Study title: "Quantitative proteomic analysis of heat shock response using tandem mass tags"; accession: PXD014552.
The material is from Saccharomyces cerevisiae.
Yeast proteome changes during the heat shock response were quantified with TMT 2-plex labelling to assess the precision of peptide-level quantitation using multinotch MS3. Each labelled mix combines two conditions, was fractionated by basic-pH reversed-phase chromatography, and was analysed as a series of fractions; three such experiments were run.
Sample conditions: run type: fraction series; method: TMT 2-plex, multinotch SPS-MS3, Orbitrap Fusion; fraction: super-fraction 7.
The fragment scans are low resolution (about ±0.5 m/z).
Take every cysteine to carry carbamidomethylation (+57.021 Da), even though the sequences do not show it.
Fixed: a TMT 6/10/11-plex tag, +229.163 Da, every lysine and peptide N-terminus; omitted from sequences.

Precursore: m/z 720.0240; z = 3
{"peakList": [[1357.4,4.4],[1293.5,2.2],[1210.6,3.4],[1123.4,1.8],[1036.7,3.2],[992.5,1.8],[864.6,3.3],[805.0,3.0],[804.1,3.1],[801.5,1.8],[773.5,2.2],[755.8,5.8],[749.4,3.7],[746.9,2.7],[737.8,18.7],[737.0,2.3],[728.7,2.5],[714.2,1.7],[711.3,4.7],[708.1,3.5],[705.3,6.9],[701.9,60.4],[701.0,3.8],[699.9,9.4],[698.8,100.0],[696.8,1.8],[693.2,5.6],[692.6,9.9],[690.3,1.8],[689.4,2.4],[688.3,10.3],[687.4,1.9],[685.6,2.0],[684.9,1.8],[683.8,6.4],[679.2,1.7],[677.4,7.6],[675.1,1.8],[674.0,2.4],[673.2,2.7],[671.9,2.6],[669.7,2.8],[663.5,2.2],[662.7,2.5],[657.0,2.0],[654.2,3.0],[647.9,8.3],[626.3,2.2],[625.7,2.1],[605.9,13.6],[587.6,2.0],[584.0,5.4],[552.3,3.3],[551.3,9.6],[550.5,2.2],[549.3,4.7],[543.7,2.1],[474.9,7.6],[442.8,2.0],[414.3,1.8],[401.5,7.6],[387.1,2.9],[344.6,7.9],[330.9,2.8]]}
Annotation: 344.6 [b4 2+]; 549.3 [y5]; 551.3 [b3]; 552.3 [b3 13C]; 605.9 [y12 2+]; 647.9 [b10 2+]; 688.3 [b4]; 689.4 [b4 13C]; 705.3 [b11 2+]; 749.4 [y7]; 755.8 [b12 2+]; 801.5 [b5]; 1123.4 [y11]; 1210.6 [y12]; 1357.4 [y13]
Best hit: LAHHIM[Oxidation]SSGDDTVGGLM[Oxidation]R - 99%
Chemical formula: C86[13C]4H149N26[15N]O30S2
Error: -0.4 ppm
Backbone bonds with an ion: 9 of 17
Species: Saccharomyces cerevisiae